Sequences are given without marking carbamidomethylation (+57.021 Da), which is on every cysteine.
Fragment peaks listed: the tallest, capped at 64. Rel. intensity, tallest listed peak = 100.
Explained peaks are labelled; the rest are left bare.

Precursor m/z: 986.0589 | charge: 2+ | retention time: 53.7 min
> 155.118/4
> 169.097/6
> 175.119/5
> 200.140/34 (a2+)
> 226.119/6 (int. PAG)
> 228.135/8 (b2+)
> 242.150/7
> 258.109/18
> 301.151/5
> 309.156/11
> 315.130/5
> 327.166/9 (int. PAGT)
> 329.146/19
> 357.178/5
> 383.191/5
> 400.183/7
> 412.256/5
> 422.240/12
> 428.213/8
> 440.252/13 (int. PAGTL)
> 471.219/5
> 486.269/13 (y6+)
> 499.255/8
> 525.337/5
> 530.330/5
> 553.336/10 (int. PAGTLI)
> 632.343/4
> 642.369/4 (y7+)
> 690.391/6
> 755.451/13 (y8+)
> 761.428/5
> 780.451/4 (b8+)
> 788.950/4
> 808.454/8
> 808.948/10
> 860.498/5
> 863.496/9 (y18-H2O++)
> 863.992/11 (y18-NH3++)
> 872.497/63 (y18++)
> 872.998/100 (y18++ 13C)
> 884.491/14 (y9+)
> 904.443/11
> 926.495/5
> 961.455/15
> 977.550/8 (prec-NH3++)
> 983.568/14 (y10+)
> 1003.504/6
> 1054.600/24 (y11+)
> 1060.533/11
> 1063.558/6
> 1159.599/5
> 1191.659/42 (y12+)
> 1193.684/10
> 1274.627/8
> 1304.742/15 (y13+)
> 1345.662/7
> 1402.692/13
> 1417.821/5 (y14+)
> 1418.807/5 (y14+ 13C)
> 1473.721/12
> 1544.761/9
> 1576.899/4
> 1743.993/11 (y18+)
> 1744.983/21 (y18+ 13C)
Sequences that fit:
1. NIPAGTLIHAVELRPGGGAK, 99%
Modifications: none
Theoretical neutral mass: 1970.1061 Da
Explained intensity: 60%
Bond coverage: 10 of 19
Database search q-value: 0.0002
Protein: Large ribosomal subunit protein uL2 (rplB, P9WHA5)
Measured neutral mass: 1970.103 Da

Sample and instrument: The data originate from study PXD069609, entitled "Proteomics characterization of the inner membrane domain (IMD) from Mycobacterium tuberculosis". Species: Mycobacterium tuberculosis TBR27. Membrane domains of Mycobacterium tuberculosis were separated by sucrose density gradient into the inner membrane domain (IMD) and the conventional plasma membrane-cell wall fraction (PM-CW). Proteomes were compared in biological triplicates. A separate IP experiment used PyrD-HA to purify IMD vesicles, with wild-type as negative control. Recorded for this sample: material: inner membrane domain fraction; medium: Middlebrook 7H9 with OADC. Proteolytic enzyme: trypsin. The measurements were made on Q Exactive.